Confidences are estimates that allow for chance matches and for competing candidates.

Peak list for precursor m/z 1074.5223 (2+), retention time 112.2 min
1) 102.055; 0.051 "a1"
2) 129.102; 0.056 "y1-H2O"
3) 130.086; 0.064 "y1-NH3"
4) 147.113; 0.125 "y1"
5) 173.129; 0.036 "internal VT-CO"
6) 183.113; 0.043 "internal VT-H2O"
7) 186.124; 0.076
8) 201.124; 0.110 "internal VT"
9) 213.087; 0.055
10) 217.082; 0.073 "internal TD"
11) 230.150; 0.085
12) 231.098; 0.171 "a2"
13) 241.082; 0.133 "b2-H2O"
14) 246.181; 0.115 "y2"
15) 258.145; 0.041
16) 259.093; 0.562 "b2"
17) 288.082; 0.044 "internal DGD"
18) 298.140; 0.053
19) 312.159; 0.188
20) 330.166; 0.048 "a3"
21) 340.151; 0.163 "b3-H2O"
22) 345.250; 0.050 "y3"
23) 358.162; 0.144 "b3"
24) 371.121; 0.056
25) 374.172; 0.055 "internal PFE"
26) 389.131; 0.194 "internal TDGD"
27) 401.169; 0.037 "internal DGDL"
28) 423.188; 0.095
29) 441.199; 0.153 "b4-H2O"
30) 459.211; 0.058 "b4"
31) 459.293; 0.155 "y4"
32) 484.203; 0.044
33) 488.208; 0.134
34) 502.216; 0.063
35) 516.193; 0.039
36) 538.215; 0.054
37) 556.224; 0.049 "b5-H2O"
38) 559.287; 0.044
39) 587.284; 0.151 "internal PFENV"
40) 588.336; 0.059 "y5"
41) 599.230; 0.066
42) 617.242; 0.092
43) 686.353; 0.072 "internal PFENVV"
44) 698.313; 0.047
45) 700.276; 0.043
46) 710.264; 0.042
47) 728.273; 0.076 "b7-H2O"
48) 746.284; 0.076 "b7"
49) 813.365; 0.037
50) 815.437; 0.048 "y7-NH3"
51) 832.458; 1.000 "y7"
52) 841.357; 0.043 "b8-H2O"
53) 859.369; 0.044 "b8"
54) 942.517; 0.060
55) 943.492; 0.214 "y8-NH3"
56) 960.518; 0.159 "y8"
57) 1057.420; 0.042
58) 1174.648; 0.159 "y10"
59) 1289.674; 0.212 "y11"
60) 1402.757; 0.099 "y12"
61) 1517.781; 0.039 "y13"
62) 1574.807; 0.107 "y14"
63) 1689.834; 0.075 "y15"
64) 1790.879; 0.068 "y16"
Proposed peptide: EEVTDGDLDTLQPFENVVK (confidence 99%)
Modified residues: none
Calculated mass: 2147.0270 Da
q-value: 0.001
Observed mass: 2147.030 Da
Specificity: one end was not made by the enzyme
Residues whose order the peaks leave open: T10-L11, P13-F14

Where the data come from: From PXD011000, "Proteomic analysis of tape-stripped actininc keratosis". Species: Homo sapiens. Digested with trypsin. Instrument: Q Exactive (fragmentation by HCD).